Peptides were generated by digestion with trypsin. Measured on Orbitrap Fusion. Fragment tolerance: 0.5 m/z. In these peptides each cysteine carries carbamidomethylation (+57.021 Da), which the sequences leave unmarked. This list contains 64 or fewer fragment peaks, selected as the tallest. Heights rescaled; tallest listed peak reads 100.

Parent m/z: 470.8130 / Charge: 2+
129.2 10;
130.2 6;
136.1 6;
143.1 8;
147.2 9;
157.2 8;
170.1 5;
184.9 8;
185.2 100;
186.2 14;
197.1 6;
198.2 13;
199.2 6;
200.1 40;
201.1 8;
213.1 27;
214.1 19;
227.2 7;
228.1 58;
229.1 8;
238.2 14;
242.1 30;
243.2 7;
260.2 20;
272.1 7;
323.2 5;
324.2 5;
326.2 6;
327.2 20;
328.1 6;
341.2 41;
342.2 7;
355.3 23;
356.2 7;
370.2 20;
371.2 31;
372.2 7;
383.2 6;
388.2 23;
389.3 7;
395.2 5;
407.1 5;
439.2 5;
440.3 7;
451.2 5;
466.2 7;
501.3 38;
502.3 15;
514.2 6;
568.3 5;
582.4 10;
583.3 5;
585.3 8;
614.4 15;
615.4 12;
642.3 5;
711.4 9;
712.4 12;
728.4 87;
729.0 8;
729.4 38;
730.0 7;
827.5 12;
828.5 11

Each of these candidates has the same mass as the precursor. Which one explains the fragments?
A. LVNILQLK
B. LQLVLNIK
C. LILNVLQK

Best fit: A

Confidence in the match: 99%
Peak annotations: y1-H2O = 129.2, y1 = 147.2, a2 = 185.2, b2 = 213.1, y2-H2O = 242.1, y2 = 260.2, b3 = 327.2, y3-H2O = 370.2, y3-NH3 = 371.2, y3-NH3 13C = 372.2, y3 = 388.2, y3 13C = 389.3, b4 = 440.3, y4 = 501.3, y4 13C = 502.3, y5 = 614.4, y6-NH3 = 711.4, y6 = 728.4, y7 = 827.5